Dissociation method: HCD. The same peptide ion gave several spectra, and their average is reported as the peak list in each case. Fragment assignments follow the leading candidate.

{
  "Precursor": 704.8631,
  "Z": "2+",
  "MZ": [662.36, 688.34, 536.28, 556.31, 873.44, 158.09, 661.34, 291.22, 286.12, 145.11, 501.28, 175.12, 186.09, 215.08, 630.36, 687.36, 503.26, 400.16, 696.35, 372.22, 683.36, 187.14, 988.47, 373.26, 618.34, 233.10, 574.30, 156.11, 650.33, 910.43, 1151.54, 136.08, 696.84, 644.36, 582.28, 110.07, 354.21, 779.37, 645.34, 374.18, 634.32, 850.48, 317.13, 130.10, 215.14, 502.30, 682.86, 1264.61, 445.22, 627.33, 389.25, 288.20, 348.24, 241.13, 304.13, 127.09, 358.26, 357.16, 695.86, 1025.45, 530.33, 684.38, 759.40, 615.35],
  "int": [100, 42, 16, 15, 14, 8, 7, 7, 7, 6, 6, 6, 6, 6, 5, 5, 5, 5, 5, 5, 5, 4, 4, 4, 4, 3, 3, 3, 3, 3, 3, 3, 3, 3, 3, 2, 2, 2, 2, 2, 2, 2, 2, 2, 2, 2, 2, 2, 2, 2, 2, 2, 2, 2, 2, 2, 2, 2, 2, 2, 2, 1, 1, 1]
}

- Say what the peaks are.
  y(1) = 175.12, y(3) = 373.26, y(4) = 502.30, y(5) = 630.36, y(6) = 759.40, y(7) = 873.44, y(8) = 988.47, y(9) = 1151.54, b(3) = 536.28, b(4) = 650.33, b(5) = 779.37, y(1)-NH3 = 158.09, parent-H2O++ = 695.86, parent-NH3++ = 696.35, immonium Y = 136.08, whole tag = 145.11, parent-NH3++ isotope = 696.84

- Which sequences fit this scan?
  (itraq4)-LYDNEQEVVR
Estimated confidence: confident, 99%